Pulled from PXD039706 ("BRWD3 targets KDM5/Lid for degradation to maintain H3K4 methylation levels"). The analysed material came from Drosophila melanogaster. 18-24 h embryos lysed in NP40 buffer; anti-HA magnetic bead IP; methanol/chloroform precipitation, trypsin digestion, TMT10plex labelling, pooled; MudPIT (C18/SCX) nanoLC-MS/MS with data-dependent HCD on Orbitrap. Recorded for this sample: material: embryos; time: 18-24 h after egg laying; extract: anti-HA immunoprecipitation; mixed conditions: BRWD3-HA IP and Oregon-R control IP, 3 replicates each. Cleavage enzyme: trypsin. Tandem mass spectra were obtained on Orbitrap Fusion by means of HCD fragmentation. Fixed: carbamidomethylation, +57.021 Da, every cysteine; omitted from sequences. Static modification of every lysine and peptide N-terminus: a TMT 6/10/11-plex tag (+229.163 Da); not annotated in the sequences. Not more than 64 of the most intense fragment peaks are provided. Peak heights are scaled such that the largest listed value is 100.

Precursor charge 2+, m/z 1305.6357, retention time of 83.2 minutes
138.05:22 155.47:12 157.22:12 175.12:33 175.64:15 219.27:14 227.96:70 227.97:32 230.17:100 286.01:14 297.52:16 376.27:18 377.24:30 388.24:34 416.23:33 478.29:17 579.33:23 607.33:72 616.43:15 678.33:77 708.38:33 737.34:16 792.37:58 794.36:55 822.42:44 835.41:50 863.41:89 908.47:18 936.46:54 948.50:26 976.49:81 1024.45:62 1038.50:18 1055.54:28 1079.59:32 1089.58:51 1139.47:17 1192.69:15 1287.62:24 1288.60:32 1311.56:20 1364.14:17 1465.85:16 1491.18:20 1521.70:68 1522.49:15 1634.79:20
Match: GEFDNALLPIATDTEGPSFCAR
Confidence: very strong, 99%
Error: -2.5 ppm
Backbone bonds with an ion: 12 of 21
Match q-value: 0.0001
Protein match: GH11385p (Irc, Q9VEP8)
Organism: Drosophila melanogaster
Measured neutral mass: 2609.257 Da
Peak annotations:
138.05 22 ?
155.47 12 ?
157.22 12 ?
175.12 33 y1
175.64 15 ?
219.27 14 ?
227.96 70 ?
227.97 32 ?
230.17 100 intact tag
286.01 14 ?
297.52 16 ?
376.27 18 ?
377.24 30 ?
388.24 34 a2
416.23 33 b2
478.29 17 ?
579.33 23 ?
607.33 72 ?
616.43 15 ?
678.33 77 b4
708.38 33 ?
737.34 16 y6
792.37 58 b5
794.36 55 y7
822.42 44 ?
835.41 50 a6
863.41 89 b6
908.47 18 ?
936.46 54 ?
948.50 26 a7
976.49 81 b7
1024.45 62 y9
1038.50 18 ?
1055.54 28 ?
1079.59 32 ?
1089.58 51 b8
1139.47 17 y10
1192.69 15 ?
1287.62 24 ?
1288.60 32 ?
1311.56 20 y12
1364.14 17 ?
1465.85 16 ?
1491.18 20 ?
1521.70 68 y14
1522.49 15 ?
1634.79 20 y15